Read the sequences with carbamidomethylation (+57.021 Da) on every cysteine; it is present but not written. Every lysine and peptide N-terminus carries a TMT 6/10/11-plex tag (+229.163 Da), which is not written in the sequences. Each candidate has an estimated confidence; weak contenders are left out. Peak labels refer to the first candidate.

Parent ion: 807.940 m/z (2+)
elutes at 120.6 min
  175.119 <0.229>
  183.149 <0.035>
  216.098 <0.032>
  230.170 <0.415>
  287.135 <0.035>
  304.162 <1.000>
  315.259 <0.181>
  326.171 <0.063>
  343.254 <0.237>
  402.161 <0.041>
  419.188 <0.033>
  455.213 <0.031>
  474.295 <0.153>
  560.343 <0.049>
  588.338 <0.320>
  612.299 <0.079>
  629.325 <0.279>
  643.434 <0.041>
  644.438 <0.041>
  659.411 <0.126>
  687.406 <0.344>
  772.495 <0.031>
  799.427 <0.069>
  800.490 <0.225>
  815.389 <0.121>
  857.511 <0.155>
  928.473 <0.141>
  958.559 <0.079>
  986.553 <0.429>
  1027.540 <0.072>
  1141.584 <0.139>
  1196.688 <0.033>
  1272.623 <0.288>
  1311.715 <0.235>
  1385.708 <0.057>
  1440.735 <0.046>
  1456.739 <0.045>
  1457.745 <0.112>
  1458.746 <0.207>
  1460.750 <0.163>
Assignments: y1 = 175.12, y2 = 304.16, y3 = 419.19, y5 = 629.33, y7 = 815.39, y8 = 928.47, y9 = 1027.54, y10 = 1141.58, y11 = 1272.62, b1 = 343.25, b2 = 474.30, b3 = 588.34, b4 = 687.41, b5 = 800.49, b6 = 857.51, b7 = 986.55, b9 = 1196.69, b10 = 1311.72, y2-NH3 = 287.14, y3-NH3 = 402.16, y5-NH3 = 612.30, a1 = 315.26, a3 = 560.34, a4 = 659.41, a5 = 772.50, a7 = 958.56, precursor-NH3++ = 799.43, PID internal = 326.17, EPID internal = 455.21, intact tag = 230.17
Proposed sequence: IMNVIGEPIDER
How sure: 99%
Calculated mass: 1613.8650 Da
Intensity explained: 88%
Bonds covered: 10 of 11
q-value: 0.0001
Stretches of unproven order: P8-I9

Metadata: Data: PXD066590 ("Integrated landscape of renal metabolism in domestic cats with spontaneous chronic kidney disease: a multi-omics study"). This sample is of Felis catus origin. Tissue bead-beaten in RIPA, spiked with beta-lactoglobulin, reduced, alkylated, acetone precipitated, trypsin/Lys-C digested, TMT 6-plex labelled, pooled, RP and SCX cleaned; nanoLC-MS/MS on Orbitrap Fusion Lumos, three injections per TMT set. Conditions of this sample: material: kidney medulla. The digestion used trypsin. The spectra were recorded on Orbitrap Fusion Lumos.